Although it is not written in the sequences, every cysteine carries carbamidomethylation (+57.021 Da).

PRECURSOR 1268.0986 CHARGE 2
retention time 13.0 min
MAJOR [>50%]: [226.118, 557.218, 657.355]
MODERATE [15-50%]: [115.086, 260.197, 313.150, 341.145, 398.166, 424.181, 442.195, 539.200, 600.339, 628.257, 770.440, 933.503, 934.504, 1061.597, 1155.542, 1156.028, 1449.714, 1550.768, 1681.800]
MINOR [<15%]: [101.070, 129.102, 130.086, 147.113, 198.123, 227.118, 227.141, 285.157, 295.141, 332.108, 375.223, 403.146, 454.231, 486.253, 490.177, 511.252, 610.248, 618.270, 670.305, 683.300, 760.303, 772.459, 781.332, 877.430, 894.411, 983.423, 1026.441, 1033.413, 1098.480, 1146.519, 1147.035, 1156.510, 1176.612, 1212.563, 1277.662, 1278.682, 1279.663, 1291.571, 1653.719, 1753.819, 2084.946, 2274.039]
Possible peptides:
  [+42.0106]-ALPQSEDAMTGDTDKYLGPQDLK (99%)
Mods: acetylation on the N-terminus
Elemental formula: C108H171N27O41S
Theoretical neutral mass: 2534.1846 Da
Precursor error: -0.8 ppm
Share of listed intensity explained: 60%
Bonds covered: 13 of 22
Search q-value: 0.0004
Precursor neutral mass: 2534.183 Da
Order taken from the database: A1-L2, P3-A8, G11-D12, T13-D14, P19-Q20
Interpreted peaks: 101.070 = Imm-Q, 129.102 = y1-H2O, 130.086 = y1-NH3, 147.113 = y1, 227.141 = b2, 260.197 = y2, 295.141 = int(PQS-H2O), 313.150 = int(PQS), 332.108 = int(SED), 341.145 = int(PQD), 375.223 = y3, 398.166 = int(GPQD), 403.146 = int(SEDA), 442.195 = int(PQSE), 454.231 = int(PQDL), 486.253 = y4-NH3, 557.218 = int(PQSED), 600.339 = y5, 628.257 = int(PQSEDA), 657.355 = y6, 770.440 = y7, 933.503 = y8, 1061.597 = y9, 1146.519 = y21-NH3(2+), 1277.662 = y11, 1449.714 = y13, 1550.768 = y14, 1681.800 = y15

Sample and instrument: Sample details: material: cells. Digestion was done with trypsin. Instrument of acquisition: Orbitrap Fusion Lumos.